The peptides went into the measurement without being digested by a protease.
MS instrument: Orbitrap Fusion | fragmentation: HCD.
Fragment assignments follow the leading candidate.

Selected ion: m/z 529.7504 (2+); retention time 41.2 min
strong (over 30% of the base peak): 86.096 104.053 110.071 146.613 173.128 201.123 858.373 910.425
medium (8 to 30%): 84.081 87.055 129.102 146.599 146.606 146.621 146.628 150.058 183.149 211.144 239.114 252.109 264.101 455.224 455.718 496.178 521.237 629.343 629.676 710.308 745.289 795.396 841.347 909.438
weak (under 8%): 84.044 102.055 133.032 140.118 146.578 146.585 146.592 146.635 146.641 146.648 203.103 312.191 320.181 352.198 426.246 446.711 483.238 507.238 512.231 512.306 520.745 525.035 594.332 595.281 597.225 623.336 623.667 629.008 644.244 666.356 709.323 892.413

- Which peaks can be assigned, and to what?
  y1 +M (150.06) | y2 +N (264.10) | y5 +HNE (644.24) | y6 +T (745.29) | y7 +L (858.37) | b2 +SL (201.12) | b6 (666.36) | b7 +E (795.40) | b8 +N (909.44) | b8²⁺ (455.22) | y7-NH3 (841.35) | b8-NH3 (892.41) | b8-NH3²⁺ (446.71) | a2 (173.13) | prec-H2O²⁺ (520.75) | prec-NH3²⁺ (521.24) | internal TH (239.11) | internal HN (252.11) | internal LTH (352.20) | imm(E-H2O) (84.04) | imm(L/I) (86.10) | imm(N) (87.06) | imm(E) (102.06) | imm(M) (104.05) | imm(H) (110.07)

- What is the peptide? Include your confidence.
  {"SLLTHNENM": "99%"}

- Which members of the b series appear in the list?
  b2, b6, b7 and b8.

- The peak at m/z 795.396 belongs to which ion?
  mz=795.396; ion=b7; description=the first 7 residues (SLLTHNE), charge 1+